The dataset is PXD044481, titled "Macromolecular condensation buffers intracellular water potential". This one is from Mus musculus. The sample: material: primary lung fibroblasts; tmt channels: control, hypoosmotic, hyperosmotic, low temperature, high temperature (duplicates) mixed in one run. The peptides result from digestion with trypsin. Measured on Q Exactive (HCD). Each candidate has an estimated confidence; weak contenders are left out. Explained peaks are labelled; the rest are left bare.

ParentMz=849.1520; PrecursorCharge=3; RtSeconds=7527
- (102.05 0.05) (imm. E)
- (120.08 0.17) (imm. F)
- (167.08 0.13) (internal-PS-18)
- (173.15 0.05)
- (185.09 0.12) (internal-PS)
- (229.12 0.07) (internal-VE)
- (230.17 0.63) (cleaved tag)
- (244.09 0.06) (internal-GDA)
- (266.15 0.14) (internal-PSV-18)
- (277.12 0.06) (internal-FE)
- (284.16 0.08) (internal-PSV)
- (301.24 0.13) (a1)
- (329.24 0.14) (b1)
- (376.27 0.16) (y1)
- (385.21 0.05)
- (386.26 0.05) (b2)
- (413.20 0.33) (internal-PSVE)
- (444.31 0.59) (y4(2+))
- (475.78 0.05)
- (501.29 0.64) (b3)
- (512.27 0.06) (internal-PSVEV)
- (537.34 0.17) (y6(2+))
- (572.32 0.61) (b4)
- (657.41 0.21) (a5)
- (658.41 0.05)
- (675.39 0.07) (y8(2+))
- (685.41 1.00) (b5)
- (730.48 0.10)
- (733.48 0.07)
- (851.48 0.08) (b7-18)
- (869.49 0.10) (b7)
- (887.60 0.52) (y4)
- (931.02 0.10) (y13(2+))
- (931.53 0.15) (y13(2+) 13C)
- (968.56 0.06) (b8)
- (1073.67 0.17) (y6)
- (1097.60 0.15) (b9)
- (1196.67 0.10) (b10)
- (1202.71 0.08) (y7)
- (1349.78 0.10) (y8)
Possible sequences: {"[+229.1629]-VGDAIPSVEVFEGEPGK[+229.1629]K[+229.1629]": "99%"}
Elemental formula: C107[13C]12H192N23[15N]3O34
Calculated mass: 2544.4408 Da
Mass error: -2.6 ppm
Organism: Mus musculus
Order not shown by the fragments: P6-S7, G13-E14, P15-K17